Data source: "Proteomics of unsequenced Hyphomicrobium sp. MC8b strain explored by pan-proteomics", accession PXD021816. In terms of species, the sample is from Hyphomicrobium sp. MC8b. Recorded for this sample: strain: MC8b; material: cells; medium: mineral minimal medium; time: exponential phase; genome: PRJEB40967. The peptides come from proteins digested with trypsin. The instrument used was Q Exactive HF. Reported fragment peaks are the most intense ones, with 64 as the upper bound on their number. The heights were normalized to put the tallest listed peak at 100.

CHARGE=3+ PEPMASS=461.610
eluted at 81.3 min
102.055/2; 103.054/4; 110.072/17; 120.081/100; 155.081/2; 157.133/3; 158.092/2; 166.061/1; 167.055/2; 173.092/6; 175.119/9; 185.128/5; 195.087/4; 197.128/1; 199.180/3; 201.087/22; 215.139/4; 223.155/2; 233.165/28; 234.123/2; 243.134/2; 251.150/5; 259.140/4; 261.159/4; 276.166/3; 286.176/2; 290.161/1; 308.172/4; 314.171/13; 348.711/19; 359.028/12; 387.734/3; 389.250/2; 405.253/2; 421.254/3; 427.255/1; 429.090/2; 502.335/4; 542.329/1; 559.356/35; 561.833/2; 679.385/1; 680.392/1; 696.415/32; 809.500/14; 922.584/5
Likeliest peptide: FLAEILHGLITR, probability 0.99
Share of listed intensity explained: 91%
Bond coverage: 9 of 11
Measured neutral mass: 1381.808 Da
Stretches of unproven order: F1-L2, A3-E4
Ions assigned:
102.055/2 imm. E; 103.054/4 n/a; 110.072/17 imm. H; 120.081/100 imm. F; 155.081/2 n/a; 157.133/3 int LA-CO; 158.092/2 y1-NH3; 166.061/1 n/a; 167.055/2 n/a; 173.092/6 int AE-CO; 175.119/9 y1; 185.128/5 int LA; 195.087/4 int HG; 197.128/1 int IT-H2O; 199.180/3 n/a; 201.087/22 int AE; 215.139/4 int IT; 223.155/2 int LH-CO; 233.165/28 a2; 234.123/2 n/a; 243.134/2 int EI; 251.150/5 int LH; 259.140/4 y2-NH3; 261.159/4 b2; 276.166/3 y2; 286.176/2 n/a; 290.161/1 n/a; 308.172/4 int LHG; 314.171/13 int LAE; 348.711/19 y6 2+; 359.028/12 n/a; 387.734/3 n/a; 389.250/2 y3; 405.253/2 y7 2+; 421.254/3 int ILHG; 427.255/1 int LAEI; 429.090/2 n/a; 502.335/4 y4; 542.329/1 y5-NH3; 559.356/35 y5; 561.833/2 y10 2+; 679.385/1 y6-NH3; 680.392/1 n/a; 696.415/32 y6; 809.500/14 y7; 922.584/5 y8